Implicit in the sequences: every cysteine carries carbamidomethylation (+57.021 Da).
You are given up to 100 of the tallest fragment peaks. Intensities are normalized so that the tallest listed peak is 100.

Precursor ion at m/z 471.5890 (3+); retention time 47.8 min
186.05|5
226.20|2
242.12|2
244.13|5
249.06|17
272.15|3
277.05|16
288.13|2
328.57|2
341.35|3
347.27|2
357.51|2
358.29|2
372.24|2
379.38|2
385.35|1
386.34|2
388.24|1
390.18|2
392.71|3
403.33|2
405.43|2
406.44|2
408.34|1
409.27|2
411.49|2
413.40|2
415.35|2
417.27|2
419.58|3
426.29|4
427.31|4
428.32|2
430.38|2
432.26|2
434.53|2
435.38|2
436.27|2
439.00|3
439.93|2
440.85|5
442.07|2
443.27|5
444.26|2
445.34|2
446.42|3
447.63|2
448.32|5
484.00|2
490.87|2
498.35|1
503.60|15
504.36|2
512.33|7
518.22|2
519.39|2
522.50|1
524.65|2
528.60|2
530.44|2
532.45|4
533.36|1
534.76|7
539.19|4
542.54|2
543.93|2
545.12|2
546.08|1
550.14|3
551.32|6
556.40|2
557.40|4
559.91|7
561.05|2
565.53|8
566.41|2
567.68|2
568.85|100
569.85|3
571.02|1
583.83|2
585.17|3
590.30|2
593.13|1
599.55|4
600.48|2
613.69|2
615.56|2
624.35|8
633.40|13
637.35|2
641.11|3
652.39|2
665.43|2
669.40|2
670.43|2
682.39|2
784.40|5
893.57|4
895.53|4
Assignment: FELQGSGHSLLPK (98%)
Mods: none | Mass error: -0.6 ppm | Intensity explained: 45% | Cleavages seen: 6 of 12 | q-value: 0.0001 | Neutral mass: 1411.745 Da | Stretches of unproven order: G5-H8, S9-L11, P12-K13
Annotated peaks: 244.13: y2, 249.06: a2, 277.05: b2, 372.24: b3-H2O, 448.32: y9++, 503.60: y10-H2O++ or y10-NH3++, 512.33: y10++, 557.40: y5, 568.85: y11++, 633.40: y12++, 895.53: y9

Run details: The study's record names Mus musculus and Rattus norvegicus. Experimental condition: material: brain membrane fraction; treatment: affinity purification with anti-NRX1-3; method: Orbitrap Elite, CID top10. Proteolysis: trypsin. Expect fragment mass errors of up to 0.5 m/z.